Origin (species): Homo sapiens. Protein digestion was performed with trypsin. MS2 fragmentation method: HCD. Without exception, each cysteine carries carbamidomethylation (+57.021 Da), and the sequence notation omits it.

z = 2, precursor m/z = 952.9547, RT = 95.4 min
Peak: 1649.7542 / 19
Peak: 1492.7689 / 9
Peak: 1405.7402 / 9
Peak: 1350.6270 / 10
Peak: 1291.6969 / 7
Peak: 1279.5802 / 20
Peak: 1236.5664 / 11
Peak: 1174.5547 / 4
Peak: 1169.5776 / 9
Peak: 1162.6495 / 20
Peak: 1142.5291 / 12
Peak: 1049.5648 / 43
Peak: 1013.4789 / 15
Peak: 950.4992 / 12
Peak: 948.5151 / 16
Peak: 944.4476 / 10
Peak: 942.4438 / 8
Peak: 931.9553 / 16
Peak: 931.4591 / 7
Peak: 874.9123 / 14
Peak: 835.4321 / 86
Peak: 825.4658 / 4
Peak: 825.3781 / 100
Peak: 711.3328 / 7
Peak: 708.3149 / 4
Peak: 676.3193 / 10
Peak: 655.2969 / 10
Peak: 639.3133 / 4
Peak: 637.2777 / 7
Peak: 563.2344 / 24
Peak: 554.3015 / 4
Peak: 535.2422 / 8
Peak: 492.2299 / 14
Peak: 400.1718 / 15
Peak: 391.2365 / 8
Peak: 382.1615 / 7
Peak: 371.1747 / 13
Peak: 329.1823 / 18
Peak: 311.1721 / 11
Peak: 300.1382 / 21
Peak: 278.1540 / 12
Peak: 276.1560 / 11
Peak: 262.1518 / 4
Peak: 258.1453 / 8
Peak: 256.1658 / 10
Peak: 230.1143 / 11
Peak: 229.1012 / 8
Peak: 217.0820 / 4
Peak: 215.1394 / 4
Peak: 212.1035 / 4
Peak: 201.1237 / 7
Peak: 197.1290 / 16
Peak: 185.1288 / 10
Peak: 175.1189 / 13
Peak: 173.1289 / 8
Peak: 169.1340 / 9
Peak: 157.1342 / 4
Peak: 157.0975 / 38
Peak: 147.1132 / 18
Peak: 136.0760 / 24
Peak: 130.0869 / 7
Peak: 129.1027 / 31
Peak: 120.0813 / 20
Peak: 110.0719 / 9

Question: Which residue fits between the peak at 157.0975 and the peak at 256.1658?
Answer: The residue matching the gap of 99.0683 is valine (V), residue mass 99.0684.

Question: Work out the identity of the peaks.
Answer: y1 +K at 147.1132 | y2 +E at 276.1560 | y4 +SE at 492.2299 | y5 +Y at 655.2969 | y8 +SSL at 942.4438 | y9 +A at 1013.4789 | y10 +E at 1142.5291 | y11 +H at 1279.5802 | y12 +A at 1350.6270 | y13++ +A at 711.3328 | y15 +PM at 1649.7542 | y15++ at 825.3781 | y16++ +V at 874.9123 | b1 +[Carbamyl]-L at 157.0975 | b2 +V at 256.1658 | y1-NH3 at 130.0869 | y2-H2O at 258.1453 | y5-H2O at 637.2777 | a1 at 129.1027 | prec-NH3++ at 944.4476 | internal-VP-CO at 169.1340 | internal-SL-CO at 173.1289 | internal-VP at 197.1290 | internal-SL at 201.1237 | internal-SE at 217.0820 | internal-PM at 229.1012 | internal-PMA at 300.1382 | internal-PMAA at 371.1747 | imm H at 110.0719 | imm Y at 136.0760

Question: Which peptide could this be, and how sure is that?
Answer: [Carbamyl]-LVPMAAHEASSLYSEEK (0.99)

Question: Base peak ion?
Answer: m/z 825.3781 is y15++: the last 15 residues (PMAAHEASSLYSEEK), charge 2+.

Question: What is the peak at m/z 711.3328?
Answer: m/z 711.3328 is labelled y13++, which refers to the last 13 residues (AAHEASSLYSEEK), charge 2+.